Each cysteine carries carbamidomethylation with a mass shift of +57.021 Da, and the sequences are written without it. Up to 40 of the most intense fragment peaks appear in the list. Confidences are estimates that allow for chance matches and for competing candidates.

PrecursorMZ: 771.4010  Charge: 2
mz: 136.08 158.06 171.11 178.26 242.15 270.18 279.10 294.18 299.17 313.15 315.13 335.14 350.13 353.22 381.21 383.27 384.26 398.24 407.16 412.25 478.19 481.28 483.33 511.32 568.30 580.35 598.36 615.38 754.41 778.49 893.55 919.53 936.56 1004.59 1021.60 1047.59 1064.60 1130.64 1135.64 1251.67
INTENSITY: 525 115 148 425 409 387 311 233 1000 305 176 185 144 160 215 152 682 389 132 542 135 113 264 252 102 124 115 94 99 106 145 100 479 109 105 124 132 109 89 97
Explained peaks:
y2	294.18
y6	778.49
y8	936.56
y9	1064.60
y10	1135.64
b4	407.16
b5	478.19
y8-NH3	919.53
y9-NH3	1047.59
internal DAQ	315.13
internal AYD	350.13
immonium Y	136.08
Candidate: GAYDAQGTLSK(+43.01)IFK, probability 40%; alternatively something else, probability 60%
Neutral mass: 1540.787 Da

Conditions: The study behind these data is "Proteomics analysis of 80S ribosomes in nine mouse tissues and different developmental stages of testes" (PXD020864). Sample source (organism): Mus musculus. The study profiles the protein composition of 80S monosomes purified from nine adult mouse tissues to look for tissue-specific ribosome heterogeneity. It also profiles testes at 1, 2, 3 and 4 weeks after birth to follow ribosome composition during testis development. Sample details: material: brain; time: adult; extract: 80S ribosome (monosome) proteins. The protease here was trypsin. Note that the data were acquired on Orbitrap Fusion Lumos with HCD fragmentation.